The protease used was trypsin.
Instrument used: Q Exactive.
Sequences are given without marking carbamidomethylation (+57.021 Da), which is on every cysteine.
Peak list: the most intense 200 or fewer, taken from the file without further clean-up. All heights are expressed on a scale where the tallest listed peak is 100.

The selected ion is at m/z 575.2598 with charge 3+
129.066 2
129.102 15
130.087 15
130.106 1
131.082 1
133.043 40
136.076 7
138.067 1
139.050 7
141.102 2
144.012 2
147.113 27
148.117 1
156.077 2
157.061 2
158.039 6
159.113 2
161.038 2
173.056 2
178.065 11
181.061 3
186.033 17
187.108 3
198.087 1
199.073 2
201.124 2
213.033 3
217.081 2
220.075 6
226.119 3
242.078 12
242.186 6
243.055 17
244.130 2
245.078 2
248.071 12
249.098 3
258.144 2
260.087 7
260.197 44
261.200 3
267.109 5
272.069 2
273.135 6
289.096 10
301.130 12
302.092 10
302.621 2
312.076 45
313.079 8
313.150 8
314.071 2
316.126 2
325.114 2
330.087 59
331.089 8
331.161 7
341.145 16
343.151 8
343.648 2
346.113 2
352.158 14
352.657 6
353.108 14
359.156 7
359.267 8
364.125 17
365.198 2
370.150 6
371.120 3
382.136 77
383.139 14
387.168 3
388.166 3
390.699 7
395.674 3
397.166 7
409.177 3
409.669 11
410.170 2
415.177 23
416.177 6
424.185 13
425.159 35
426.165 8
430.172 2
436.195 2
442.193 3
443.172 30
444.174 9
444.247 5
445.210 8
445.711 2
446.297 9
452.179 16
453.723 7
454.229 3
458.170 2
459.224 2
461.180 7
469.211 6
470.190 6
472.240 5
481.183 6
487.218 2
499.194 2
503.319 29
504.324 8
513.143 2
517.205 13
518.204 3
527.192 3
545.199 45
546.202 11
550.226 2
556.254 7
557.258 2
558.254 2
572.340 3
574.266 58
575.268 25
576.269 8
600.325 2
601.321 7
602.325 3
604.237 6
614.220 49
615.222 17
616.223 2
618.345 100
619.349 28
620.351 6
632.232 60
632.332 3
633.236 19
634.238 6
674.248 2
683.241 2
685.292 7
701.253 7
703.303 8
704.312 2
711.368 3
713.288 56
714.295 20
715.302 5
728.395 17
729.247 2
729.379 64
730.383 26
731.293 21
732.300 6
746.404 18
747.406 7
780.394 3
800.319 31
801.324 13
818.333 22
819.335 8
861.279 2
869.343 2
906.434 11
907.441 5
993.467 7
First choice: DEHYSVSCQN(deam)GSVLK
Match confidence: 99%
Modifications: deamidation on N10
Molecular formula: C71H110N20O28S
Mass error: +3.3 ppm
Order not shown by the fragments: D1-E2
Assignments:
y6: 618.345
b3: 382.136
y7-NH3: 729.379
b5: 632.232
b6-H2O: 713.288
b5-H2O: 614.220
b4: 545.199
y2: 260.197
imm(C(cam)): 133.043
b7-H2O: 800.319
y5: 503.319
y6 iso1: 619.349
y1: 147.113
y7-NH3 iso1: 730.383
b7: 818.333
b6: 731.293
b6-H2O iso1: 714.295
b5 iso1: 633.236
y7: 746.404
b5-H2O iso1: 615.222
b3-H2O: 364.125
y7-H2O: 728.395
y1-NH3: 130.087
y1-H2O: 129.102
b3 iso1: 383.139
a4: 517.205
b7-H2O iso1: 801.324
int HY: 301.130
int N(deam)GS-H2O: 242.078
int SC: 248.071
y8: 906.434
b7 2+: 409.669
b4 iso1: 546.202
int CQ: 289.096
y4: 446.297
y3: 359.267
a6: 703.303
y5 iso1: 504.324
b7 iso1: 819.335
y8-NH3 2+: 445.210
int N(deam)GS: 260.087
y9: 993.467
imm(Y): 136.076
int N(deam)GSV: 359.156
y7 iso1: 747.406
y8 2+: 453.723
y6-NH3: 601.321
b5 iso2: 634.238
y6 iso2: 620.351
int SC-CO: 220.075
b6 iso1: 732.300
int HY-CO: 273.135
y2-H2O: 242.186
a5: 604.237
int EH: 267.109
y8 iso1: 907.441
b6-H2O iso2: 715.302
int SV: 187.108
y8 2+ iso1: 454.229
y2 iso1: 261.200
b4-H2O: 527.192
int EH-H2O: 249.098
int GSV-H2O: 226.119
a4 iso1: 518.204
y6-NH3 iso1: 602.325
b12-H2O 2+: 674.248
y8-NH3 2+ iso1: 445.711
b2: 245.078
b5-H2O iso2: 616.223
int GSV: 244.130
int SV-CO: 159.113
a6 iso1: 704.312
int EHY: 430.172
b7 2+ iso1: 410.170
a2: 217.081
int N(deam)G: 173.056
y1 iso1: 148.117
y1-H2O iso1: 130.106